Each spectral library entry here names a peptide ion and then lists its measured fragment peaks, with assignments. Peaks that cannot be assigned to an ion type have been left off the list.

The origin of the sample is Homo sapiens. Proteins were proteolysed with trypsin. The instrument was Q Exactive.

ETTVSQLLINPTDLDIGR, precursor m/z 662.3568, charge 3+
143.1177	4	IG-28 internal
171.1126	6	IG internal
173.1282	5	TV-28 internal
175.1189	11	y1
199.1800	6	LL-28 internal
201.1227	6	TV internal
216.0972	6	SQ internal
227.1748	5	LL internal
228.1343	5	IN internal
314.1340	8	b3-18
329.1825	9	SQL internal
345.2235	18	y3
413.2027	8	b4-18
442.2676	5	SQLL internal
460.2493	7	y4
573.3351	16	y5
628.2899	9	b6-18
688.3642	21	y6
741.3776	17	b7-18
759.3891	13	b7
789.4051	20	y7
854.4537	11	b8-18
868.4514	6	y8-18
869.4626	10	y16-17^2
886.4604	100	y8
982.4905	7	y9-18
1000.5043	42	y9
1113.5959	9	y10
Confidence: 0.99

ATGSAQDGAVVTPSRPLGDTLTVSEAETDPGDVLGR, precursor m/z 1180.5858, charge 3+
175.1188	2	y1
299.1337	4	b4-18
370.1695	3	b5-18
444.2917	9	y4
516.2382	3	b6
631.2651	5	b7
713.3931	100	y7
741.3107	7	b9-18
759.3193	5	b9
824.4144	5	b18-18^2
828.4166	5	y8
840.3824	7	b10-18
858.3947	8	b10
929.4692	14	y9
939.4481	5	b11-18
957.4564	8	b11
1040.5004	9	b12-18
1058.5172	10	b12
1129.5470	14	y11
1258.5905	5	y12
1292.1583	11	y25^2
1345.6227	24	y13
1444.6814	7	y14
1446.7290	3	y29-17^2
1545.7312	5	y15
1759.8663	5	y17
2482.2410	33	b26
2781.4338	30	y27
2852.4348	11	y28
2909.4868	31	y29
3024.5042	35	y30
Confidence: 0.99